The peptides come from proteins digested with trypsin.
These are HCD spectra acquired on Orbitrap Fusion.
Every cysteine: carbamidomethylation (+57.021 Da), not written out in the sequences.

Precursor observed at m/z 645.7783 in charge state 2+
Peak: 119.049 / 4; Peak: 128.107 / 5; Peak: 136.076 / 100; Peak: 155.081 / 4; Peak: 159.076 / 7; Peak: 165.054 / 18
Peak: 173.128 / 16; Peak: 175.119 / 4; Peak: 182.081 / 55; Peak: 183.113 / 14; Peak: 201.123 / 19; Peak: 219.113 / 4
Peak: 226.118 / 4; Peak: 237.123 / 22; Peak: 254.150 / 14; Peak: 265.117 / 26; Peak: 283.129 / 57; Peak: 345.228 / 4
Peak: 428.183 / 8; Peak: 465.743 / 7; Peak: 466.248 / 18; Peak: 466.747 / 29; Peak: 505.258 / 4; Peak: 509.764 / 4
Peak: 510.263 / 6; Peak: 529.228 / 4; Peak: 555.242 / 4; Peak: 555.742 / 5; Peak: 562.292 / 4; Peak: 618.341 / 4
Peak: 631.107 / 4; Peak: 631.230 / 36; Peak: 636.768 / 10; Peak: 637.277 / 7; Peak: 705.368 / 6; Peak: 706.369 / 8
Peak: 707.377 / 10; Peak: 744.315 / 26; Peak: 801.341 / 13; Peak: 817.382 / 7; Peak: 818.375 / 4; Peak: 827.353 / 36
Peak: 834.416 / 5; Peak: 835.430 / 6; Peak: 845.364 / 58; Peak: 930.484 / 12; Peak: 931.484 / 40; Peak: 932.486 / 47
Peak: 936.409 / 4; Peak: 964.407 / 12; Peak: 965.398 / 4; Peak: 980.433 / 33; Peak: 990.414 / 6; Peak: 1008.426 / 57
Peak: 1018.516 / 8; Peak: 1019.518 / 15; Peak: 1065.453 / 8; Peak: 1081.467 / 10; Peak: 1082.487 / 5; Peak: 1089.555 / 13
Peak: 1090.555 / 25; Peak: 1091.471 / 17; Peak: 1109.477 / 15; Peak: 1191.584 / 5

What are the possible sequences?
1. DDREDITYTY - 0.99

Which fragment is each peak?
182.081 (y1); 283.129 (y2); 631.230 (b5); 744.315 (b6); 845.364 (b7); 1008.426 (b8); 1109.477 (b9); 555.242 (b9++); 265.117 (y2-H2O); 428.183 (y3-H2O); 529.228 (y4-H2O); 827.353 (b7-H2O); 990.414 (b8-H2O); 1091.471 (b9-H2O); 980.433 (a8); 636.768 (precursor-H2O++); 136.076 (Y immonium); 555.742 (b9++ 13C)

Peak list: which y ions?
y1 and y2.

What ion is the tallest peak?
m/z 136.076 = Y immonium; the immonium ion of tyrosine.

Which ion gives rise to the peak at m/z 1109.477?
m/z 1109.477 corresponds to b9, i.e. the first 9 residues (DDREDITYT), charge 1+.

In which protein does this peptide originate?
Protein-glutamine gamma-glutamyltransferase 2 (Tgm2, Q9WVJ6), residues 434 to 443.